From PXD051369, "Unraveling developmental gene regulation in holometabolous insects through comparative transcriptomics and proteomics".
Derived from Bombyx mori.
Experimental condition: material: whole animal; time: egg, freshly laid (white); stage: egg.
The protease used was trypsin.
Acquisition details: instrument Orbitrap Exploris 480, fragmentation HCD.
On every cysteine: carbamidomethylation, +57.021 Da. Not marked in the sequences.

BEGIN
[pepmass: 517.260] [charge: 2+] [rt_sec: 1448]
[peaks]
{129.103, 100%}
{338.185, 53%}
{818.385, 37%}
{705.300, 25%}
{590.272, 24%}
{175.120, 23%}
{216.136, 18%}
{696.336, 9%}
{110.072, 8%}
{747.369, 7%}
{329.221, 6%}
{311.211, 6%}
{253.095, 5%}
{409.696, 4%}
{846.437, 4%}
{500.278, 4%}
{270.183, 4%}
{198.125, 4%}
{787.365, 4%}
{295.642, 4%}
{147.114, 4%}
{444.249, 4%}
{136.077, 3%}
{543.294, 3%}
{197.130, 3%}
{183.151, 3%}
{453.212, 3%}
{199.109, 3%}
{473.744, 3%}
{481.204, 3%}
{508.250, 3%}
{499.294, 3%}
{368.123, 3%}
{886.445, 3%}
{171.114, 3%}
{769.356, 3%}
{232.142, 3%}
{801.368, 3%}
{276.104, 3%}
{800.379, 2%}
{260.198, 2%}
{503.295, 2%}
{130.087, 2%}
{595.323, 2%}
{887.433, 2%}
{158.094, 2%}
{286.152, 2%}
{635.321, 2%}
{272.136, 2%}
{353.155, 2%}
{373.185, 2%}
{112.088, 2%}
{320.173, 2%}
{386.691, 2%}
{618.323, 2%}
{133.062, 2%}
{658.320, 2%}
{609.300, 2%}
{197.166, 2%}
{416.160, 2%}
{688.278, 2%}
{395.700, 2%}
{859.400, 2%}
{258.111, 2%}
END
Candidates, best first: no reliable match
Precursor neutral mass: 1032.505 Da